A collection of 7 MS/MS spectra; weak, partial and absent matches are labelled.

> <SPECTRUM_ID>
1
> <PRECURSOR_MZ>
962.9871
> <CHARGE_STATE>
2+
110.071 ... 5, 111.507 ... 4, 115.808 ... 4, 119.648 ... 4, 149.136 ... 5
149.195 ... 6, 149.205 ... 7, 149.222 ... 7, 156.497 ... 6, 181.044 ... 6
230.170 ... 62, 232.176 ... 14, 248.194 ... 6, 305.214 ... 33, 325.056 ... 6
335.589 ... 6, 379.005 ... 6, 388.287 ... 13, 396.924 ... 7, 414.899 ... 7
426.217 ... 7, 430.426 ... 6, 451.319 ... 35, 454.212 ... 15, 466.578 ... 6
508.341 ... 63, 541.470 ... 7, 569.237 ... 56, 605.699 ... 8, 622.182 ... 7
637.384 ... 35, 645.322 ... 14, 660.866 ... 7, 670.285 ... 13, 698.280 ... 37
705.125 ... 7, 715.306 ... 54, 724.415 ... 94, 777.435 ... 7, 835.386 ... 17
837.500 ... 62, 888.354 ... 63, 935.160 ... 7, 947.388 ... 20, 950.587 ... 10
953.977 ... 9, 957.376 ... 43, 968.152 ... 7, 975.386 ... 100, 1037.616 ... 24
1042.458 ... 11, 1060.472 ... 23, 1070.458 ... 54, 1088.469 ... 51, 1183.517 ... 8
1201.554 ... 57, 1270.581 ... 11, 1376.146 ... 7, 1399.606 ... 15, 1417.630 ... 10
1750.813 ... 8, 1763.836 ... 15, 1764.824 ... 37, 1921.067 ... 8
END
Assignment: [+304.2071]-C[+45.9877]DEW[+3.9949]SIISEGK[+304.2071]
Est. probability: 0.40
Assigned peaks: 305.214 is cleaved tag, 426.217 is a1, 451.319 is y1, 454.212 is b1, 508.341 is y2, 569.237 is b2, 637.384 is y3, 670.285 is a3, 698.280 is b3, 724.415 is y4, 837.500 is y5, 888.354 is b4, 947.388 is a5, 950.587 is y6, 953.977 is prec-H2O²⁺, 957.376 is b5-H2O, 975.386 is b5, 1037.616 is y7, 1060.472 is a6, 1070.458 is b6-H2O, 1088.469 is b6, 1201.554 is b7, 1270.581 is b8-H2O, 1399.606 is b9-H2O, 1417.630 is b9

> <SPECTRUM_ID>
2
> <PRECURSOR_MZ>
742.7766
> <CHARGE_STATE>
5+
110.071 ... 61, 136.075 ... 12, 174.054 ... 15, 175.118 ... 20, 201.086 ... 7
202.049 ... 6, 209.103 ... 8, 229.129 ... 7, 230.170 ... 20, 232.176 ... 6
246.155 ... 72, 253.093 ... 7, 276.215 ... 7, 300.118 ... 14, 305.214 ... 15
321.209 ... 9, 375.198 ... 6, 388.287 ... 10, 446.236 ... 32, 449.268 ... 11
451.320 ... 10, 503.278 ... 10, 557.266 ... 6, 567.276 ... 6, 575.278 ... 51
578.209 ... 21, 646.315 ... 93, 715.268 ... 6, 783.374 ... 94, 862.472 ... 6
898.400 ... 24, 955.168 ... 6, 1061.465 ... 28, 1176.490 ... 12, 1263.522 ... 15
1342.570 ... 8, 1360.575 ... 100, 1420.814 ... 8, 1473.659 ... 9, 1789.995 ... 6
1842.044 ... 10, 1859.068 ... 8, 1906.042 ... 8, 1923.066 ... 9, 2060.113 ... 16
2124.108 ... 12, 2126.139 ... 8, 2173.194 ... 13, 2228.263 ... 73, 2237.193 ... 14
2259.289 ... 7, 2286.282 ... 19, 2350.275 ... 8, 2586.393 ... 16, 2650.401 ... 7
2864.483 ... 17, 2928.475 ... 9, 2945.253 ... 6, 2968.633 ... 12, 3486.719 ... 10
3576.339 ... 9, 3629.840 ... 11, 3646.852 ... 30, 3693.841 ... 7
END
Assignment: (tmtpro)-M(ox)DK(tmtpro)EETK(tmtpro)DW(diox)ILPSDYDHAEAEAR
Est. probability: 0.90
Modifications: a TMTpro tag on the N-terminus, oxidation on M1, a TMTpro tag on K3, a TMTpro tag on K7 and dioxidation on W9 | Molecular formula: C142[13C]21H252N34[15N]6O55S | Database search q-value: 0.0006
Assigned peaks: 110.071 is immonium H, 136.075 is immonium Y, 175.118 is y1, 201.086 is int AE, 209.103 is int HA, 229.129 is y2-NH3, 246.155 is y2, 253.093 is int DH, 300.118 is int PSD, 305.214 is cleaved tag, 375.198 is y3, 446.236 is y4, 503.278 is b2-CH4SO, 557.266 is y5-H2O, 567.276 is b2, 575.278 is y5, 578.209 is int PSDYD, 646.315 is y6, 715.268 is int PSDYDH, 783.374 is y7, 898.400 is y8, 1061.465 is y9, 1176.490 is y10, 1263.522 is y11, 1342.570 is y12-H2O, 1360.575 is y12, 1473.659 is y13, 1842.044 is b8-CH4SO, 1906.042 is b8, 2060.113 is b9-CH4SO, 2124.108 is b9, 2173.194 is b10-CH4SO, 2237.193 is b10, 2286.282 is b11-CH4SO, 2350.275 is b11

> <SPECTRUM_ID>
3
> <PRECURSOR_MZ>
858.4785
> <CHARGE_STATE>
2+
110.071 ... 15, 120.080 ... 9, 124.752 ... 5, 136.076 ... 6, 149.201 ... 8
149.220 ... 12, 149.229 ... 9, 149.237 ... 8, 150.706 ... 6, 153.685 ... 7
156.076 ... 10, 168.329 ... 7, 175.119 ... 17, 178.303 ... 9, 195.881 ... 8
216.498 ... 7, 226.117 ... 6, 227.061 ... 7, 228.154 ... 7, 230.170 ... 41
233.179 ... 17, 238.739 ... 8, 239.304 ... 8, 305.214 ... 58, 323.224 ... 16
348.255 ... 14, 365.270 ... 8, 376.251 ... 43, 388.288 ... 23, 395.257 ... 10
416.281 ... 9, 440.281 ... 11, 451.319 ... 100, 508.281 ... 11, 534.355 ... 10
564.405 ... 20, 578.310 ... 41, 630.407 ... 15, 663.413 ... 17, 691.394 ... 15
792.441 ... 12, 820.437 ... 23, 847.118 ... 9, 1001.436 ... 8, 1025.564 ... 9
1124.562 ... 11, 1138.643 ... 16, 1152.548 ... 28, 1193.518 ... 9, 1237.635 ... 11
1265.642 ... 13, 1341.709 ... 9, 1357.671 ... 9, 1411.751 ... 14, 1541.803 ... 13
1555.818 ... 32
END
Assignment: (tmtpro)-ASDLENW(diox)IK(tmtpro)
Est. probability: 0.90
Modifications: a TMTpro tag on the N-terminus, dioxidation on W7 and a TMTpro tag on K9 | Molecular formula: C64[13C]14H124N14[15N]4O24 | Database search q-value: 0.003
Assigned peaks: 305.214 is cleaved tag, 348.255 is a1, 376.251 is b1, 451.319 is y1, 564.405 is y2, 578.310 is b3, 691.394 is b4, 792.441 is a5, 820.437 is b5, 1025.564 is y5, 1138.643 is y6, 1152.548 is b7, 1237.635 is a8, 1265.642 is b8

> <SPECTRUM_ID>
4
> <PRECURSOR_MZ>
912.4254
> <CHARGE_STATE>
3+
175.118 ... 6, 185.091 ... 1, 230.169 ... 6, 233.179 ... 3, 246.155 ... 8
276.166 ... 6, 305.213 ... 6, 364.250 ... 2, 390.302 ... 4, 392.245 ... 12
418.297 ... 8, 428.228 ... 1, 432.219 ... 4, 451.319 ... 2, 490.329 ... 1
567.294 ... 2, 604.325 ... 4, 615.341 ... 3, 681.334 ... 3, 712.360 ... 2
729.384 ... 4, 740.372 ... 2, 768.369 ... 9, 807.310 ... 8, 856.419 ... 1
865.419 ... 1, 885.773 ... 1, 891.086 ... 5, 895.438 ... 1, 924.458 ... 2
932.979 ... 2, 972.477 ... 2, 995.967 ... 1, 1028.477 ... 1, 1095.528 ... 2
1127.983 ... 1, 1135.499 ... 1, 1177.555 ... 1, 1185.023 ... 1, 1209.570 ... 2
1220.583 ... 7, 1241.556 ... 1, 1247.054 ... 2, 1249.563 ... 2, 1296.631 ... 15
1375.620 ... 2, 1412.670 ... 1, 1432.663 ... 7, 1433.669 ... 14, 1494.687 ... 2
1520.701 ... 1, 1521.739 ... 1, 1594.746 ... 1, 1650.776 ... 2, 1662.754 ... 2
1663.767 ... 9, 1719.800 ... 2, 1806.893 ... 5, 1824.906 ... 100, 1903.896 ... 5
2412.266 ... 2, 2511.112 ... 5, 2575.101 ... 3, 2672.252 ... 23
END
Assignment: [+304.2071]-LC[+45.9877]NSPSPQM[+15.9949]N[+0.9840]GK[+304.2071]PC[+45.9877]EGEAR
Est. probability: 0.90
Assigned peaks: 175.118 is y1, 246.155 is y2, 305.213 is cleaved tag, 390.302 is a1, 418.297 is b1, 432.219 is y4, 567.294 is b2, 681.334 is b3, 740.372 is a4, 768.369 is b4, 807.310 is y7, 865.419 is b5, 891.086 is prec-CH4SO³⁺, 1177.555 is b8, 1296.631 is y9, 1375.620 is b10-CH4SO, 1494.687 is y11-CH4SO, 1719.800 is y13-CH4SO, 1903.896 is y15-CH4SO

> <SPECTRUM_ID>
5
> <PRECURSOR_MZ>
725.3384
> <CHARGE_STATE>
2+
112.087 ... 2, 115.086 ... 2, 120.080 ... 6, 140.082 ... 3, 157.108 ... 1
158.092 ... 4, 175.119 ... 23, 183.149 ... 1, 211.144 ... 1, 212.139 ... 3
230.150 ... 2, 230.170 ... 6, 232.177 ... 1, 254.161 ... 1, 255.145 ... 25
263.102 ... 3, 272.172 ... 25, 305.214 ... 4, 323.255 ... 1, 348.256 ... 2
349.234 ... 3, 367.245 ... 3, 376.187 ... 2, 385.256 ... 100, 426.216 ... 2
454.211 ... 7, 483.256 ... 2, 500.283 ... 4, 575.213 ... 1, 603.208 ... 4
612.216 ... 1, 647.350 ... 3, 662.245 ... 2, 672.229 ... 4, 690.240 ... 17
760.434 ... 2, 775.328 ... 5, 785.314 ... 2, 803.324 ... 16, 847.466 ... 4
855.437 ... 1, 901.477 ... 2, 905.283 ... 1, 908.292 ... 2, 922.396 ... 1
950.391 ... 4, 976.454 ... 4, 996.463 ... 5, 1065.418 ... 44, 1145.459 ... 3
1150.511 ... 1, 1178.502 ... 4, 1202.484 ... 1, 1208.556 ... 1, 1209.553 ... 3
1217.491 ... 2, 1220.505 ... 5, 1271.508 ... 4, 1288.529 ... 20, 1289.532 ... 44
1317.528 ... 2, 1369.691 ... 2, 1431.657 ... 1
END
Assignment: [+304.2071]-C[+45.9877]C[+45.9877]SIFDLPR
Est. probability: 0.90
Assigned peaks: 112.087 is immonium R-NH3, 120.080 is immonium F, 157.108 is y1-H2O, 158.092 is y1-NH3, 175.119 is y1, 183.149 is int LP-CO, 211.144 is int LP, 254.161 is y2-H2O, 255.145 is y2-NH3, 263.102 is int FD, 272.172 is y2, 305.214 is cleaved tag, 367.245 is y3-H2O, 376.187 is int IFD, 385.256 is y3, 426.216 is a1, 454.211 is b1, 483.256 is y4-NH3, 500.283 is y4, 575.213 is a2, 603.208 is b2, 647.350 is y5, 662.245 is a3, 672.229 is b3-H2O, 690.240 is b3, 760.434 is y6, 775.328 is a4, 785.314 is b4-H2O, 803.324 is b4, 847.466 is y7, 922.396 is a5, 950.391 is b5, 996.463 is y8, 1065.418 is b6, 1150.511 is a7, 1178.502 is b7

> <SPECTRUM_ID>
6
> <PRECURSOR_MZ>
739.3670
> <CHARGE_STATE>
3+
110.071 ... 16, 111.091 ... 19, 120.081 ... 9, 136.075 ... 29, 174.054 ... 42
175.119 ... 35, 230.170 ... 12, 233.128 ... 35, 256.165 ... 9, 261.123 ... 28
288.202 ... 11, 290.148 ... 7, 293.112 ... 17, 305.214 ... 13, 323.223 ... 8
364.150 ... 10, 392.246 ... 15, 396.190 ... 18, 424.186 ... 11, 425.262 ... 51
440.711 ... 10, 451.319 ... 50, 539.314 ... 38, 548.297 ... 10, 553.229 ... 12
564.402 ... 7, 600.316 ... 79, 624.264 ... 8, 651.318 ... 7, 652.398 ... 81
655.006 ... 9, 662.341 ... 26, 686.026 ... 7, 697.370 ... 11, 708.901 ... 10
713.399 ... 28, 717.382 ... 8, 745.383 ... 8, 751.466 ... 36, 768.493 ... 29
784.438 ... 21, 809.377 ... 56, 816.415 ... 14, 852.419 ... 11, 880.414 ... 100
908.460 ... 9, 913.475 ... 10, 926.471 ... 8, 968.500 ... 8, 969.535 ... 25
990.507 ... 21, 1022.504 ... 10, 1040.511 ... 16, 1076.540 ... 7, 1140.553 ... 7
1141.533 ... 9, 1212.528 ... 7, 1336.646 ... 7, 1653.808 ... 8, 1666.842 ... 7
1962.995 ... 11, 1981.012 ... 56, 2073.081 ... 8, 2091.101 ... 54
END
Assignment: [+304.2071]-ENNM[+15.9949]APYYEALC[+45.9877]K[+304.2071]
Est. probability: 0.90
Assigned peaks: 136.075 is immonium Y, 305.214 is cleaved tag, 364.150 is int YEA, 424.186 is int PYY, 451.319 is y1, 548.297 is b2, 553.229 is int PYYE, 600.316 is y2, 624.264 is int PYYEA, 662.341 is b3, 713.399 is y3, 745.383 is b4-CH4SO, 784.438 is y4, 809.377 is b4, 816.415 is b5-CH4SO, 852.419 is a5, 880.414 is b5, 913.475 is y5, 1076.540 is y6, 1336.646 is y8

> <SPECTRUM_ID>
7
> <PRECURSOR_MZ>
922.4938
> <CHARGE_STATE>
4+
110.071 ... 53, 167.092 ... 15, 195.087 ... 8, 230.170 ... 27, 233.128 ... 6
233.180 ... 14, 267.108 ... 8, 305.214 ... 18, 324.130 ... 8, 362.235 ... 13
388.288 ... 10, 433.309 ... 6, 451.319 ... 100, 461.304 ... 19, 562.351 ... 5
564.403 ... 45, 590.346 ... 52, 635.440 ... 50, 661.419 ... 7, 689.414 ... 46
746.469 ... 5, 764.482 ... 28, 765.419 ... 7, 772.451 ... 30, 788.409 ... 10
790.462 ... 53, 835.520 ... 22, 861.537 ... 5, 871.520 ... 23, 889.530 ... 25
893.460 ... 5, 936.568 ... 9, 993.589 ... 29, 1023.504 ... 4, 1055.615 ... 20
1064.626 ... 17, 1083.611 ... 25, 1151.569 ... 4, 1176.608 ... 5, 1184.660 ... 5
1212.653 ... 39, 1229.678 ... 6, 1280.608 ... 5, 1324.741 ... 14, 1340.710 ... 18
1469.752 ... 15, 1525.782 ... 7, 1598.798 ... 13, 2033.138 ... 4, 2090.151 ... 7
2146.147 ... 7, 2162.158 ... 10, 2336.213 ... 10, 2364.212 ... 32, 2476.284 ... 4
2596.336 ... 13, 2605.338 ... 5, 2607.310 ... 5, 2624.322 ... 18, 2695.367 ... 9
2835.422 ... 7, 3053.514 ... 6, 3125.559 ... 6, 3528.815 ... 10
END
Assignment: (tmtpro)-GVEVTVGHEQEEGGK(tmtpro)W(diox)PYAGTAEAIK(tmtpro)
Est. probability: 0.85
Modifications: a TMTpro tag on the N-terminus, a TMTpro tag on K15, dioxidation on W16 and a TMTpro tag on K26 | Molecular formula: C145[13C]21H259N35[15N]6O52 | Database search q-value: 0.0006
Assigned peaks: 110.071 is immonium H, 167.092 is int GH-CO, 195.087 is int GH, 267.108 is int HE, 305.214 is cleaved tag, 324.130 is int GHE, 362.235 is b1, 433.309 is a2, 451.319 is y1, 461.304 is b2, 562.351 is a3, 564.403 is y2, 590.346 is b3, 635.440 is y3, 661.419 is a4, 689.414 is b4, 746.469 is y4-H2O, 764.482 is y4, 765.419 is int GGK(tmtpro)W(diox), 772.451 is b5-H2O, 788.409 is b16³⁺, 790.462 is b5, 835.520 is y5, 861.537 is a6, 871.520 is b6-H2O, 889.530 is b6, 936.568 is y6, 993.589 is y7, 1055.615 is a8, 1064.626 is y8, 1083.611 is b8, 1184.660 is a9, 1212.653 is b9, 1324.741 is y10, 1340.710 is b10, 1469.752 is b11, 1525.782 is y11-NH3, 1598.798 is b12, 2835.422 is b21-NH3

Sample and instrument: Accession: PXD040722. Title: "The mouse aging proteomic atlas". The sample material stems from Mus musculus. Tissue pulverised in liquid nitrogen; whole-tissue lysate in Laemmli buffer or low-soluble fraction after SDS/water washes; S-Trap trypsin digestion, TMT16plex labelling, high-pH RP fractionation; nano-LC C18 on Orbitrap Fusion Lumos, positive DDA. The proteins were cleaved with trypsin. MS instrument: Orbitrap Fusion Lumos.